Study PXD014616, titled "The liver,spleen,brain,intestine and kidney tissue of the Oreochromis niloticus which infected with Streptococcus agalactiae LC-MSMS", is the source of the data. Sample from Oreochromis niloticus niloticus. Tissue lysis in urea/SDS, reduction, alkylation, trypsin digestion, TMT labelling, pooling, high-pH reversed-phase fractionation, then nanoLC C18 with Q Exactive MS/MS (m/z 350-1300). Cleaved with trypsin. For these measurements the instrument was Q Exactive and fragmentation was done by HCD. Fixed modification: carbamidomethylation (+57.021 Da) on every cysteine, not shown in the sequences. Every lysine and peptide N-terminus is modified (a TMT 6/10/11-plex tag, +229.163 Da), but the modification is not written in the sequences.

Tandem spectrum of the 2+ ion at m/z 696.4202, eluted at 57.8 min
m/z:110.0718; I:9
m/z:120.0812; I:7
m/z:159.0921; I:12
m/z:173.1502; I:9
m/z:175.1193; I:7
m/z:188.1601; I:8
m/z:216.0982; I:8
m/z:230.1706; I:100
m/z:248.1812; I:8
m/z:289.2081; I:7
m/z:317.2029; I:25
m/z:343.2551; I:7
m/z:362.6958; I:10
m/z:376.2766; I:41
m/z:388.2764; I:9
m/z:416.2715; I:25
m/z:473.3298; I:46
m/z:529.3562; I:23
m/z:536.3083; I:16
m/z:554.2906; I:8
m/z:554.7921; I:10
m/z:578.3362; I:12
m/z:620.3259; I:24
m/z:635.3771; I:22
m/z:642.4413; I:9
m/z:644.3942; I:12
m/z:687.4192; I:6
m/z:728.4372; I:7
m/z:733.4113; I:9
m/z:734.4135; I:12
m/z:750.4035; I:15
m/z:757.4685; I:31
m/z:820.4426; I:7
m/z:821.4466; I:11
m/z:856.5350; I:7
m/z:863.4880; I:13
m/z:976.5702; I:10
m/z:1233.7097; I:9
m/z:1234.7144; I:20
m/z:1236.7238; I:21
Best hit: SVLLDVCK [0.99]
Mods: only the fixed ones
Monoisotopic mass: 1390.8260 Da
Explained intensity: 55%
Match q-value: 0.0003
Neutral mass: 1390.826 Da
Labelled peaks:
| m/z | ion |
|---|---|
| 230.1706 | cleaved tag |
| 376.2766 | y1+ |
| 757.4685 | b5+ |
| 317.2029 | b1+ |
| 416.2715 | b2+ |
| 529.3562 | b3+ |
| 635.3771 | y3+ |
| 536.3083 | y2+ |
| 750.4035 | y4+ |
| 863.4880 | y5+ |
| 976.5702 | y6+ |
| 642.4413 | b4+ |
| 388.2764 | a2+ |
| 289.2081 | a1+ |
| 856.5350 | b6+ |
| 687.4192 | precursor-H2O++ |